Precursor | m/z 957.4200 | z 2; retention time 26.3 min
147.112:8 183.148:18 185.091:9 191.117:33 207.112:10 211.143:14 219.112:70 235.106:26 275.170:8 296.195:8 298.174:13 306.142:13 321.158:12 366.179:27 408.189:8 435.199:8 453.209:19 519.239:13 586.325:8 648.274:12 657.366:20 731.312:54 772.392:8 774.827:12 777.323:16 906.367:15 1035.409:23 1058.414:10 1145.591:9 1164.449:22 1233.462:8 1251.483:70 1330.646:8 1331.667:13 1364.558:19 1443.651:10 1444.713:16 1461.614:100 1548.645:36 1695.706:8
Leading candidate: FAFSPLSEEEEEDEQK
Assignment confidence: 99%
Alternative assignments: none close
PTMs: none; Calculated mass: 1912.8214 Da; Bond coverage: 13 of 15; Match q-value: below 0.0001; Source protein: Transmembrane protein 87A (TMEM87A, A0A8C0P778); Protein's organism: Canis lupus; Measured neutral mass: 1912.825 Da
Peak labels:
1461.614 y12
219.112 b2
1251.483 y10
731.312 y12++
1548.645 y13
191.117 a2
366.179 b3
235.106 internal FS
1035.409 y8
1164.449 y9
1364.558 y11
453.209 b4
183.148 internal PL-CO
777.323 y6
906.367 y7
211.143 internal PL
298.174 internal SPL
306.142 internal AFS
519.239 y4
774.827 y13++
648.274 y5
207.112 internal FS-CO
185.091 internal SP
1695.706 y14
435.199 b4-H2O
275.170 y2
147.112 y1
1233.462 y10-H2O
Likely co-fragmented peptide: SSPVVIDASTAIDAPSNLR/2 at m/z 957.00, with y5 586.325, y6 657.366, y7 772.392, y13 1330.646

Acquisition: This one is from Canis lupus lupus. Experimental condition: material: periodontal ligament stem cells. Cleaved with trypsin. Acquisition was done on Q Exactive.